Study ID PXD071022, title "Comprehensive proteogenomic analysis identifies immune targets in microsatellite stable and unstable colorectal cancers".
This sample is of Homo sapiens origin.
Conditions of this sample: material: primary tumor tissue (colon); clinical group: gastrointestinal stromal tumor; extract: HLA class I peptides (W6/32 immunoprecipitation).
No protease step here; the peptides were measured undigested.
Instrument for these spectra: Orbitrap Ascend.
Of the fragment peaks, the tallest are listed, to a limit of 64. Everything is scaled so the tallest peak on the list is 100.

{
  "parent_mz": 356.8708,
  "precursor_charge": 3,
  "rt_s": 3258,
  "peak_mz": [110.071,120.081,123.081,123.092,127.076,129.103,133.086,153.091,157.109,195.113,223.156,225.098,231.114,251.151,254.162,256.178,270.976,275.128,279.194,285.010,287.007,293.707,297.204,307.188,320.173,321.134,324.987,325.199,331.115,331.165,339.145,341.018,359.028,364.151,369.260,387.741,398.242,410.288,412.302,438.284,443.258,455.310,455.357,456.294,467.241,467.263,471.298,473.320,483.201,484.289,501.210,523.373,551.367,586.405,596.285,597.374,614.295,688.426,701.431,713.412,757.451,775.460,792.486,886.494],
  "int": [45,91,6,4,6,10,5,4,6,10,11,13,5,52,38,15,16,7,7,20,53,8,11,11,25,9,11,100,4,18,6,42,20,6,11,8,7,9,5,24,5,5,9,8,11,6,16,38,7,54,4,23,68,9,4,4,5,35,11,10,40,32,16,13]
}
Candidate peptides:
* RPALLHSQF | 0.99
Formula: C49H77N15O12
Share of listed intensity explained: 53%
Cleavages seen: 6 of 8
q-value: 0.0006
Residues whose order the peaks leave open: R1-P2, Q8-F9
Labelled peaks:
110.071 → imm(H)
120.081 → imm(F)
223.156 → internal LH-CO
225.098 → internal HS
251.151 → internal LH
254.162 → b2
297.204 → a3
307.188 → b3-H2O
325.199 → b3
364.151 → y3-NH3
410.288 → a4
438.284 → b4
443.258 → b8-H2O++
501.210 → y4-NH3
523.373 → a5
551.367 → b5
614.295 → y5-NH3
688.426 → b6
757.451 → b7-H2O
775.460 → b7
886.494 → b8-NH3
Probably co-isolated: RVIDILRGK, charge 3, m/z 357.23; its peaks: b2 256.178, b3 369.260, y4 473.320, b4 484.289, y5 586.405, b5 597.374, y6 701.431